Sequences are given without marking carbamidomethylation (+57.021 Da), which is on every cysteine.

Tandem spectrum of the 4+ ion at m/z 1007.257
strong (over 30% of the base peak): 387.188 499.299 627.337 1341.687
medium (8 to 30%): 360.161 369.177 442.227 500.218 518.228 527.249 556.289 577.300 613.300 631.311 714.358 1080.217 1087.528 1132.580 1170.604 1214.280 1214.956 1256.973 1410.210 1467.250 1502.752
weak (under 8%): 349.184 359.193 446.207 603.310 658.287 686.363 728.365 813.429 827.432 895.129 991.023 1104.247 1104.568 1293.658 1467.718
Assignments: a4 (359.193), internal-VEM (360.161), b4-H2O (369.177), b4 (387.188), y4 (499.299), b5-H2O (500.218), b5 (518.228), b6-H2O (613.300), y11^2 (627.337), b6 (631.311), y13^2 (728.365), y15^2 (813.429), y18^2 (991.023), y32^3 (1132.580), y35^3 (1256.973), y25^2 (1341.687), y26^2 (1410.210)
Top hit: SAVEMLSAAYALHPGFAEAEILELGSDARPAFPDNLPR (high)
Chemical formula: C180H277N47O56S
Monoisotopic mass: 4024.9993 Da
Cleavages seen: 11 of 37
Order taken from the database: S1-V3, S7-L12, P14-E20, I21-E23, L24-G25, S26-D27, A28-D34, N35-R38

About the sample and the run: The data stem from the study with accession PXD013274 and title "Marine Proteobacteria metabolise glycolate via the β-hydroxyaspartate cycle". Organism of origin: Paracoccus denitrificans PD1222. The proteins were cleaved with trypsin. Data were collected on Q Exactive.